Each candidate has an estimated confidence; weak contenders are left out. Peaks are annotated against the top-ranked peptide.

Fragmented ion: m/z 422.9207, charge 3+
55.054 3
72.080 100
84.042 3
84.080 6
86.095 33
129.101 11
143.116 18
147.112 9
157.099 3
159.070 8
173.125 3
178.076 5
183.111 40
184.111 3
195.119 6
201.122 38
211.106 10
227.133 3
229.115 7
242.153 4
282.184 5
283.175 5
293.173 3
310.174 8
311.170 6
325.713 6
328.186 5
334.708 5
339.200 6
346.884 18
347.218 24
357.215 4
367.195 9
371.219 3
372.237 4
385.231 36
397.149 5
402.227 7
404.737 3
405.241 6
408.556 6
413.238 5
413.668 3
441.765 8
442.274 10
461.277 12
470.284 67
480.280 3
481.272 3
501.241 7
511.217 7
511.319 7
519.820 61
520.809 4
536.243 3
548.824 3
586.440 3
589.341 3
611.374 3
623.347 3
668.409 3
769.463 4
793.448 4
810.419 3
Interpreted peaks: y1 +K (147.112), y6 (668.409), y6^2+ (334.708), y7 +T (769.463), y7^2+ (385.231), y8^2+ +L (441.765), y9^2+ +G (470.284), y10^2+ +V (519.820), y10^3+ (346.884), b2 +EV (229.115), b3 +V (328.186), y1-H2O (129.101), y9-H2O^2+ (461.277), b2-H2O (211.106), b3-H2O (310.174), b4-H2O (367.195), b5-H2O (480.280), a2 (201.122), V immonium (72.080), K-NH3 immonium (84.080), L/I immonium (86.095)
Possible sequences:
1. EVVGLTGHTLLK - confident, 99%
Monoisotopic mass: 1265.7343 Da | Intensity explained: 63% | Backbone bonds with an ion: 6 of 11 | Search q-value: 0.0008 | From protein: 2Fe-2S ferredoxin-type domain-containing protein (L484_007445, W9R7K3) | Residues: 69-80 | Precursor neutral mass: 1265.740 Da

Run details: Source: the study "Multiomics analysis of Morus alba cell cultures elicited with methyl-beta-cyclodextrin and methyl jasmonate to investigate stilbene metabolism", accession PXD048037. The analysed material came from Morus alba. Sample details: material: suspension culture cells; extract: total protein, phenol extraction, tryptic digest. The peptides result from digestion with trypsin. Note that the data were acquired on 6550 iFunnel Q-TOF LC/MS with CID fragmentation.